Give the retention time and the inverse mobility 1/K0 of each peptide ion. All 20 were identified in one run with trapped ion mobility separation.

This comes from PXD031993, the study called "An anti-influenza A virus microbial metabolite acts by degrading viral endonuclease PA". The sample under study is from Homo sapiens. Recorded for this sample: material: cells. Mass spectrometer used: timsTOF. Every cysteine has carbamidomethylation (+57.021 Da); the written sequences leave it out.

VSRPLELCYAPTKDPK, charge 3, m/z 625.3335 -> 1/K0 0.954, RT 28.9 min
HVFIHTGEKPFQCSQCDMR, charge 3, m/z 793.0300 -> 1/K0 0.947, RT 24.3 min
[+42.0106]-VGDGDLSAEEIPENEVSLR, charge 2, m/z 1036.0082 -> 1/K0 1.195, RT 59.1 min
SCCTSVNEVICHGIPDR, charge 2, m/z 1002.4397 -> 1/K0 1.171, RT 39.6 min
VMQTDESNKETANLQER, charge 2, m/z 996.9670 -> 1/K0 1.145, RT 14.0 min
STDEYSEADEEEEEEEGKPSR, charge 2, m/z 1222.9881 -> 1/K0 1.213, RT 15.5 min
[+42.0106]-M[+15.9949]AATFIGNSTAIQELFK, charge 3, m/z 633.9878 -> 1/K0 0.828, RT 76.6 min
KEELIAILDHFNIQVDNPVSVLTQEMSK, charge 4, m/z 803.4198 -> 1/K0 0.890, RT 89.7 min
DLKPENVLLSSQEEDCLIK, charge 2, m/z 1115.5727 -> 1/K0 1.200, RT 62.6 min
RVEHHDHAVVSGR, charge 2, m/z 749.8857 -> 1/K0 1.009, RT 6.2 min
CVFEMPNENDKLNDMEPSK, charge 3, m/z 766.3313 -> 1/K0 0.907, RT 48.4 min
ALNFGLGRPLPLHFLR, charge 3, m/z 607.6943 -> 1/K0 0.861, RT 71.8 min
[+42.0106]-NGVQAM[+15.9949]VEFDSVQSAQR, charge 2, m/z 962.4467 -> 1/K0 1.154, RT 33.5 min
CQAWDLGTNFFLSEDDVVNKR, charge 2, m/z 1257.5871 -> 1/K0 1.324, RT 77.3 min
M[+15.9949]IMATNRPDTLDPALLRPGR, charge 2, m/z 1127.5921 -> 1/K0 1.265, RT 46.3 min
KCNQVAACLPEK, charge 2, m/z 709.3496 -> 1/K0 0.985, RT 15.4 min
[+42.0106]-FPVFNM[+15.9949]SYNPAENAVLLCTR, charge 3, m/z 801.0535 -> 1/K0 0.966, RT 64.4 min
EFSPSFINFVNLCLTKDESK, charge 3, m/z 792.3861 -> 1/K0 0.976, RT 82.0 min
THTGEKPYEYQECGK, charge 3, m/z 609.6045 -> 1/K0 0.837, RT 10.5 min
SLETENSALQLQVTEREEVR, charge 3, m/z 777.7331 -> 1/K0 1.002, RT 44.5 min